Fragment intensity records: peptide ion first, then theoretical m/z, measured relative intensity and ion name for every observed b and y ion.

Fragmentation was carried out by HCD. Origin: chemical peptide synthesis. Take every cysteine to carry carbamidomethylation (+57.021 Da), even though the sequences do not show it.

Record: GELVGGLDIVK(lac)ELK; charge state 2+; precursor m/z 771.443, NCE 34
147.1128(47) "y1"|187.0713(458) "b2"|260.1969(59) "y2"|300.1554(647) "b3"|389.2395(65) "y3"|399.2238(60) "b4"|
456.2453(72) "b5"|513.2667(10) "b6"|589.3555(269) "y4"|688.4240(172) "y5"|801.5081(136) "y6"|916.5350(235) "y7"|
1029.6190(79) "y8"|1086.6405(209) "y9"|1143.6620(1000) "y10"|1242.7303(228) "y11"|1355.8145(22) "y12"

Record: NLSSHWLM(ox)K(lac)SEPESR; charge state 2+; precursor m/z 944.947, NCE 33
175.1190(351) "y1"|228.1343(446) "b2"|262.1510(636) "y2"|315.1663(67) "b3"|488.2463(1000) "y4"|539.2573(456) "b5"|
617.2889(159) "y5"|704.3210(312) "y6"|725.3365(476) "b6"|744.3510(174) "y11++"|831.3831(127) "y13++"|838.4206(185) "b7"|
904.4371(719) "y7"|985.4560(84) "b8"|1051.4724(293) "y8"|1164.5565(453) "y9"|1350.6359(408) "y10"|1487.6947(88) "y11"

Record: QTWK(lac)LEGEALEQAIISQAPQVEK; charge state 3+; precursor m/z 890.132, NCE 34
147.1128(99) "y1"|230.1135(56) "b2"|276.1554(104) "y2"|375.2238(163) "y3"|400.2191(51) "y7++"|416.1928(122) "b3"|
458.2322(48) "b7++"|500.2771(28) "y9++"|503.2824(31) "y4"|522.7535(85) "b8++"|558.2720(160) "b9++"|600.3351(1000) "y5"|
614.8140(59) "b10++"|616.3090(136) "b4"|671.3723(404) "y6"|679.3353(51) "b11++"|729.3930(140) "b5"|743.3646(17) "b12++"|
778.8832(92) "b13++"|799.4308(141) "y7"|858.4356(175) "b6"|886.4629(772) "y8"|915.4570(54) "b7"|999.5469(647) "y9"|
1044.4996(171) "b8"|1112.6310(271) "y10"|1115.5367(363) "b9"|1183.6681(148) "y11"|1228.6208(106) "b10"|1311.7267(46) "y12"|
1357.6635(83) "b11"|1440.7693(25) "y13"|1556.7592(36) "b13"

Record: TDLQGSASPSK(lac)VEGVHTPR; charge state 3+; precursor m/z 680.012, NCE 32
175.1190(188) "y1"|217.0819(746) "b2"|255.6428(58) "y4++"|272.1717(398) "y2"|305.1770(30) "y5++"|330.1660(330) "b3"|
333.6877(36) "y6++"|373.2194(248) "y3"|398.2090(84) "y7++"|447.7432(32) "y8++"|458.2245(110) "b4"|510.2783(314) "y4"|
547.8013(75) "y9++"|572.7776(4) "b11++"|591.3173(122) "y10++"|609.3467(43) "y5"|622.3119(9) "b12++"|639.8437(1000) "y11++"|
666.3682(417) "y6"|673.3151(18) "b7"|683.3597(358) "y12++"|715.3439(6) "b14++"|718.8782(132) "y13++"|760.3472(82) "b8"|
762.3943(175) "y14++"|790.9050(670) "y15++"|795.4108(461) "y7"|854.9343(67) "y16++"|857.4000(16) "b9"|894.4792(432) "y8"|
911.4763(18) "y17++"|932.4578(9) "b18++"|944.4319(15) "b10"|968.9898(22) "y18++"|1094.5953(126) "y9"|1181.6273(71) "y10"|
1278.6801(373) "y11"|1365.7122(56) "y12"|1436.7493(13) "y13"|1580.8027(7) "y15"

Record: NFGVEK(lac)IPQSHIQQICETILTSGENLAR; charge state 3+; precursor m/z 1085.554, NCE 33
175.1190(371) "y1"|246.1561(71) "y2"|262.1186(599) "b2"|319.1401(652) "b3"|359.2401(58) "y3"|418.2085(142) "b4"|
473.2831(158) "y4"|547.2511(141) "b5"|602.3256(57) "y5"|659.3471(278) "y6"|746.3792(350) "y7"|747.3672(251) "b6"|
847.4268(925) "y8"|860.4512(130) "b7"|960.5109(1000) "y9"|1073.5950(350) "y10"|1172.5946(61) "b10"|1174.6426(307) "y11"|
1303.6852(283) "y12"|1448.7109(146) "b25++"

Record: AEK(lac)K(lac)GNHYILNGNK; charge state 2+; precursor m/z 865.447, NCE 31
147.1128(336) "y1"|201.0870(157) "b2"|261.1557(309) "y2"|318.1772(523) "y3"|401.2031(1000) "b3"|432.2201(466) "y4"|
536.7565(16) "b8++"|545.3042(600) "y5"|565.2911(168) "y10++"|593.2986(125) "b9++"|601.3192(51) "b4"|658.3882(326) "y6"|
665.3491(119) "y11++"|765.4072(440) "y12++"|821.4516(384) "y7"|829.9285(28) "y13++"|909.4424(482) "b7"|958.5105(189) "y8"|
1129.5748(353) "y10"|1185.5898(458) "b9"|1298.6740(234) "b10"|1329.6909(71) "y11"|1412.7168(186) "b11"|1529.8070(103) "y12"|
1583.7812(52) "b13"

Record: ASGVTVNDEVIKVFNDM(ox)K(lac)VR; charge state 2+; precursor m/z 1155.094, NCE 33
175.1190(705) "y1"|315.1663(323) "b4"|474.3035(134) "y3"|621.3389(412) "y4"|850.4088(339) "y6"|997.4772(1000) "y7"|
1096.5455(678) "y8"|1565.8356(148) "y12"|1680.8625(260) "y13"

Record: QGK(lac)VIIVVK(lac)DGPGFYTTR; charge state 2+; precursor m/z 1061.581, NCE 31
175.1190(599) "y1"|276.1666(274) "y2"|377.2143(287) "y3"|386.2034(1000) "b3"|485.2718(976) "b4"|540.2776(208) "y4"|
598.3559(209) "b5"|607.2960(121) "y10++"|641.3743(13) "b11++"|656.8303(49) "y11++"|687.3461(35) "y5"|706.3644(162) "y12++"|
711.4399(186) "b6"|810.5084(35) "b7"|841.4203(162) "y7"|898.4418(913) "y8"|997.5515(348) "y17++"|1013.4687(356) "y9"|
1213.5848(748) "y10"|1224.7198(73) "b10"|1312.6532(457) "y11"|1378.7941(28) "b12"|1411.7216(291) "y12"|1524.8057(459) "y13"|
1582.8839(11) "b14"|1637.8898(288) "y14"|1736.9581(41) "y15"

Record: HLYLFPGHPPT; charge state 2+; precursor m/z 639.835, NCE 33
217.1183(383) "y2"|251.1503(528) "b2"|314.1711(1000) "y3"|414.2136(120) "b3"|483.2532(68) "b8++"|527.2977(93) "b4"|
605.3042(172) "y6"|674.3661(186) "b5"|752.3726(65) "y7"|828.4403(103) "b7"|965.4992(99) "b8"|1028.5200(154) "y9"

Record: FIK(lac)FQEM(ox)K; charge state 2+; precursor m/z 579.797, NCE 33
147.1128(121) "y1"|261.1598(1000) "b2"|294.1482(297) "y2"|423.1908(160) "y3"|449.7206(142) "y6++"|461.2758(341) "b3"|
506.2626(68) "y7++"|551.2494(176) "y4"|608.3442(25) "b4"|698.3178(724) "y5"|736.4028(15) "b5"|898.4339(715) "y6"|
1011.5179(70) "y7"

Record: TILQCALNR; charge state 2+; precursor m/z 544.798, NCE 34
175.1190(203) "y1"|215.1390(402) "b2"|289.1619(65) "y2"|317.1605(6) "y5++"|328.2231(41) "b3"|381.1898(25) "y6++"|
402.2459(96) "y3"|437.7318(21) "y7++"|456.2816(5) "b4"|473.2831(132) "y4"|633.3137(592) "y5"|761.3723(528) "y6"|
874.4564(1000) "y7"|987.5404(13) "y8"

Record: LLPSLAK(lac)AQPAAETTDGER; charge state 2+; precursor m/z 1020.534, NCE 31
175.1190(180) "y1"|227.1754(74) "b2"|361.1830(168) "y3"|411.2602(56) "b4"|476.2100(83) "y4"|523.7411(17) "y10++"|
524.3442(87) "b5"|577.2576(24) "y5"|595.3813(130) "b6"|678.3053(85) "y6"|782.9327(32) "b15++"|795.4974(64) "b7"|
866.5346(78) "b8"|878.3850(190) "y8"|907.4500(545) "y17++"|949.4221(37) "y9"|963.9920(33) "y18++"|994.5931(45) "b9"|
1046.4749(1000) "y10"|1174.5334(380) "y11"|1245.5706(365) "y12"|1445.6866(262) "y13"|1516.7238(131) "y14"|1629.8079(29) "y15"|
1716.8398(11) "y16"|1813.8927(23) "y17"

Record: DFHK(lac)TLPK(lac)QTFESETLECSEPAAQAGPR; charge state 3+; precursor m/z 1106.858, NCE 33
175.1190(183) "y1"|329.1932(81) "y3"|400.1616(89) "b3"|528.2889(94) "y5"|600.2776(136) "b4"|670.3631(77) "y7"|
701.3253(157) "b5"|767.4158(1000) "y8"|814.4094(179) "b6"|896.4584(178) "y9"|983.4905(271) "y10"|1340.6844(135) "b10"